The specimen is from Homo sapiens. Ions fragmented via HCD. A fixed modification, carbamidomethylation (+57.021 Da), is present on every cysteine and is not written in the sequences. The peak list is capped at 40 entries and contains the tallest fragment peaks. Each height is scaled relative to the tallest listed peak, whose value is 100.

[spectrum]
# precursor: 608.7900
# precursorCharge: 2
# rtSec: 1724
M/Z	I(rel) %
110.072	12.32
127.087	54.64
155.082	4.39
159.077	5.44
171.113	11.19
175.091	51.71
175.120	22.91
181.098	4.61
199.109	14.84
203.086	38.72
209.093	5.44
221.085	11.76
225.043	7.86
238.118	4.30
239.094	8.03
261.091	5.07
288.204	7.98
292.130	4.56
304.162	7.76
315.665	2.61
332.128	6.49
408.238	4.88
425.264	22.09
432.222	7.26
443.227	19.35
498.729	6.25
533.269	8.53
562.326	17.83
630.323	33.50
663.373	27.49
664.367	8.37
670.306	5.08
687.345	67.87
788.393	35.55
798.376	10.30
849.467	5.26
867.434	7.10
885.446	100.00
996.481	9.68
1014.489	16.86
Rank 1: AMEPTGPTQER (prob. 99%)
Modified residues: none; Error: +8.3 ppm; Intensity explained: 76%; Bond coverage: 9 of 10; Species: Homo sapiens; Neutral mass: 1215.565 Da; Residues whose order the peaks leave open: A1-M2
Peak identities: 127.087 (internal GP-CO), 155.082 (internal GP), 159.077 (internal TG), 171.113 (internal PT-CO), 175.091 (a2), 175.120 (y1), 181.098 (internal PT-H2O), 199.109 (internal PT), 203.086 (b2), 261.091 (internal ME), 304.162 (y2), 315.665 (y5(2+)), 332.128 (b3), 432.222 (y3), 443.227 (y8(2+)), 533.269 (y4), 630.323 (y5), 687.345 (y6), 788.393 (y7), 867.434 (y8-H2O), 885.446 (y8), 996.481 (y9-H2O), 1014.489 (y9)